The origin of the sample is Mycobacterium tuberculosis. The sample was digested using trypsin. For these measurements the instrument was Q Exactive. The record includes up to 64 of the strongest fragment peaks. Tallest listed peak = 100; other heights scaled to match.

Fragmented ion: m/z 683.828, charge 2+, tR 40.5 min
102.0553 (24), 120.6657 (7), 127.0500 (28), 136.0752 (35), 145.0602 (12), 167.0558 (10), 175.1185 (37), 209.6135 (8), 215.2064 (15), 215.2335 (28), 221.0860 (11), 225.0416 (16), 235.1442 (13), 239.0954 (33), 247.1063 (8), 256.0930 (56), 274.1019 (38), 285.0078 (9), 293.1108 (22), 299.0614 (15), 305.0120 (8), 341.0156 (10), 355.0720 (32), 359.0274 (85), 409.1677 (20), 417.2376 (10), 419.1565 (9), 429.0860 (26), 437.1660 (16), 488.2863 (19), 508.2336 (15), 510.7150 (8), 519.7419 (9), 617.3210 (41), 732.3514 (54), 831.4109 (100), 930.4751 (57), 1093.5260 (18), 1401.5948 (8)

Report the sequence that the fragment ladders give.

The precursor m/z of 683.828 at charge 2+ translates to a neutral mass of 1365.641 Da.

y ladder, starting at 19.018 for water plus a proton, read from the C-terminus:
y1 175.1185: +156.1007 = R
y3 417.2376: +242.1191 = maybe E + L/I, or K + N, or N + Q; order not shown
y4 488.2863: +71.0487 = A
y5 617.3210: +129.0347 = E
y6 732.3514: +115.0304 = D
y7 831.4109: +99.0595 = V
y8 930.4751: +99.0642 = V
From the last y ion to the whole peptide (MH+): 436.17 = unidentified residues

Start at 1.007 (a proton) and follow the b series from the N-terminus:
b2 145.0602: +144.0529 = maybe G + S; order not shown
b3 274.1019: +129.0417 = E
b4 437.1660: +163.0641 = Y

Sequence with mass gaps: [gap 144.0529]EYVVDEA[gap 242.1191]R.

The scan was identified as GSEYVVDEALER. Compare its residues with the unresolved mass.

Gap 144.0529 -> GS (144.053)
Gap 242.1191 -> LE (242.127)
Total: 1365.641 Da calculated, 1365.641 Da from the precursor.

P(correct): 0.99
Annotation:
- 102.0553: E immonium
- 127.0500: b2-H2O+
- 136.0752: Y immonium
- 145.0602: b2+
- 175.1185: y1+
- 256.0930: b3-H2O+
- 274.1019: b3+
- 293.1108: int. EY
- 409.1677: a4+
- 417.2376: y3+
- 419.1565: b4-H2O+
- 437.1660: b4+
- 488.2863: y4+
- 617.3210: y5+
- 732.3514: y6+
- 831.4109: y7+
- 930.4751: y8+